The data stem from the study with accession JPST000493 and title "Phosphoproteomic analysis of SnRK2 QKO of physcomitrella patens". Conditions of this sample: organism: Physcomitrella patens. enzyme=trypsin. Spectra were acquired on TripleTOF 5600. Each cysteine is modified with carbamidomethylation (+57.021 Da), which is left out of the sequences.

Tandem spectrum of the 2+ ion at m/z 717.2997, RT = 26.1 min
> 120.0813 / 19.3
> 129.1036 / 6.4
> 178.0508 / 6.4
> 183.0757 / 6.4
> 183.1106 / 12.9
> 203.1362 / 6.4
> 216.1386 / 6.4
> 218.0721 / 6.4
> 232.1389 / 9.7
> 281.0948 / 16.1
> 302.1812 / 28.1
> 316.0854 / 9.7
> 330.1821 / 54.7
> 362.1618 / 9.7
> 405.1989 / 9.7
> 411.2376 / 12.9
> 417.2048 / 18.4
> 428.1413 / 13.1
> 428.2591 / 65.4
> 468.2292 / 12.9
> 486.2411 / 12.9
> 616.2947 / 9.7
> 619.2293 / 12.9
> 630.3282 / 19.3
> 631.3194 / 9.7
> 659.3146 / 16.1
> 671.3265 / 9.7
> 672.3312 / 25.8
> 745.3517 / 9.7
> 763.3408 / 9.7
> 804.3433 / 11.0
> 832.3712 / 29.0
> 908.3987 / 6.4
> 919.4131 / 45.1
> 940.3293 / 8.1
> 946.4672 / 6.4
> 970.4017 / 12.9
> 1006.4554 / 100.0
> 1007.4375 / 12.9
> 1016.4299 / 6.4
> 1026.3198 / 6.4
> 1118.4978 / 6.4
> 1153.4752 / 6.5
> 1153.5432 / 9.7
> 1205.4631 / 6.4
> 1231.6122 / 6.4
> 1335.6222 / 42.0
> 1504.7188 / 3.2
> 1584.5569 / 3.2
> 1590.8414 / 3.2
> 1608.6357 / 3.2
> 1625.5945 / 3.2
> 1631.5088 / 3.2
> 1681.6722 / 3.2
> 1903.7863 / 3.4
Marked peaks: 120.0813: immonium F, 183.1106: b2-H3PO4, 232.1389: y2, 281.0948: b2, 330.1821: b3-H3PO4, 411.2376: y4-NH3, 428.2591: y4, 630.3282: y6, 745.3517: y7, 832.3712: y8, 919.4131: y9, 1006.4554: y10
Sequence: S[Phospho]LFSSSDSDPVGR (secure, 99%)
Modified residues: phosphorylation on S1 | Chemical formula: C56H89N16O26P | Bond coverage: 8 of 12 | Observed mass: 1432.585 Da | Specificity: one end was not made by the enzyme | Residues the ladder does not order: S1-L2, S8-D9, P10-V11, G12-R13